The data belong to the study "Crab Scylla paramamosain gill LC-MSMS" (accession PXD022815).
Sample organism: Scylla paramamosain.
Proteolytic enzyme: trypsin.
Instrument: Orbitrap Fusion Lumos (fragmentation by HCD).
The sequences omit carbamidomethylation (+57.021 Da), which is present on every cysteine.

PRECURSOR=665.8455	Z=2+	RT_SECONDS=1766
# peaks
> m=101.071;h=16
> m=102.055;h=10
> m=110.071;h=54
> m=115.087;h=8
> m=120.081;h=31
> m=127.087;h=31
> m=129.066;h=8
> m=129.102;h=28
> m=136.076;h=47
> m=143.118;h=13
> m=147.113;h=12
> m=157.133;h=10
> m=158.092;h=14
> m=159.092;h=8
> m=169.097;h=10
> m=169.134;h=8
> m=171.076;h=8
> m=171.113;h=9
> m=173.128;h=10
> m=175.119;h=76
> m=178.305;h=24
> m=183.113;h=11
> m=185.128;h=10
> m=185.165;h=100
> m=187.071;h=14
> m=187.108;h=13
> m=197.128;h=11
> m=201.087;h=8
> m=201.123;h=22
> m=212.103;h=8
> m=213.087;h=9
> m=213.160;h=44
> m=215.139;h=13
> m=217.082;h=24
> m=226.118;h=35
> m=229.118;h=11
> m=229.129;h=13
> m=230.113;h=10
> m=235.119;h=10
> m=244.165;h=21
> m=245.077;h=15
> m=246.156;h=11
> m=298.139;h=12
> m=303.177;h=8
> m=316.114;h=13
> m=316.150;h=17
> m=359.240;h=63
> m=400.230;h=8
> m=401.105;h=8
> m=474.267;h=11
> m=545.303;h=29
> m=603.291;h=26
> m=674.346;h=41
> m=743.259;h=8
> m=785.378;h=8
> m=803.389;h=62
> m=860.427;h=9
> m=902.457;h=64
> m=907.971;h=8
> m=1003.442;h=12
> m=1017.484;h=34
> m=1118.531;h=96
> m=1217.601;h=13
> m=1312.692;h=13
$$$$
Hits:
- IVTDVEEADLAR | near certain, 99%
Theoretical neutral mass: 1329.6776 Da; Precursor error: -0.9 ppm; Share of listed intensity explained: 60%; Bond coverage: 11 of 11; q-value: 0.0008; From protein: Uncharacterized protein (O3P69_012161, A0AAW0TF42); Organism: Scylla paramamosain; Precursor neutral mass: 1329.676 Da; Residues the ladder does not order: none
Fragment matches:
y1 175.119
y2 246.156
y3 359.240
y4 474.267
y5 545.303
y6 674.346
y7 803.389
y8 902.457
y9 1017.484
y10 1118.531
y11 1217.601
b2 213.160
y1-17 158.092
y2-17 229.129
y7-18 785.378
a2 185.165
internal LA-28 157.133
internal VT-28 173.128
internal VT-18 183.113
internal LA 185.128
internal AD 187.071
internal EA 201.087
internal VT 201.123
internal TD 217.082
internal VE 229.118
internal VTD-18 298.139
internal EAD 316.114
internal VTD 316.150
immonium E 102.055